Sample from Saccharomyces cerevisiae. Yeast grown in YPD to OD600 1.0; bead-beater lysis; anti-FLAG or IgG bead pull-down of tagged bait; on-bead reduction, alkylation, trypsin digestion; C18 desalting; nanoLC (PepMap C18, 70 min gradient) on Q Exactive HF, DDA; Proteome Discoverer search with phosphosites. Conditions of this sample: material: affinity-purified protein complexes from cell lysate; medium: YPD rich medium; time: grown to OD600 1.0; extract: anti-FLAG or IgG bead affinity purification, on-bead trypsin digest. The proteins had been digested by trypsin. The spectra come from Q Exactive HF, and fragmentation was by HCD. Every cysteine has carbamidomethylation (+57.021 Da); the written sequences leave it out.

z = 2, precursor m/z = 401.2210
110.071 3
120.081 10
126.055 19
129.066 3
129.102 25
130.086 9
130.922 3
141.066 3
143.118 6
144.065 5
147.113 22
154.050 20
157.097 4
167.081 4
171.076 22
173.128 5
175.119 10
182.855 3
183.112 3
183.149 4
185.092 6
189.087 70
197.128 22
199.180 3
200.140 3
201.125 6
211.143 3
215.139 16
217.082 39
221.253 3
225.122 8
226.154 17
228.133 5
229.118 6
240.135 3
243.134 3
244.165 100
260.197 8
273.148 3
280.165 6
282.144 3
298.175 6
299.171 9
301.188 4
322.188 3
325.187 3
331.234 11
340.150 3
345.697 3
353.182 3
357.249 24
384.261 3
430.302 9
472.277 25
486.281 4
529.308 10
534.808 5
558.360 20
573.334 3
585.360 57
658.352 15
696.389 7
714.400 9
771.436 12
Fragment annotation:
y1 +K 147.113
y2 +P 244.165
y3 +L 357.249
y4 +D 472.277
y5 +I 585.360
y6 +E 714.400
b2 +SE 217.082
y1-H2O 129.102
y1-NH3 130.086
y2-H2O 226.154
y6-H2O 696.389
a2 189.087
int. LP-CO 183.149
int. ID-CO 201.125
int. LP 211.143
int. EI-CO 215.139
int. EI-H2O 225.122
int. ID 229.118
int. EI 243.134
Interpretation: SEIDLPK
Certainty: 0.98
Modified residues: none
Formula: C35H60N8O13
Explained intensity: 59%
Backbone bonds with an ion: 6 of 6
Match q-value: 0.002
Protein: Phosphomannomutase (SEC53, P07283)
Residues: 115-121
Measured neutral mass: 800.427 Da
Peptide ends: one end was not made by the enzyme
Order not shown by the fragments: none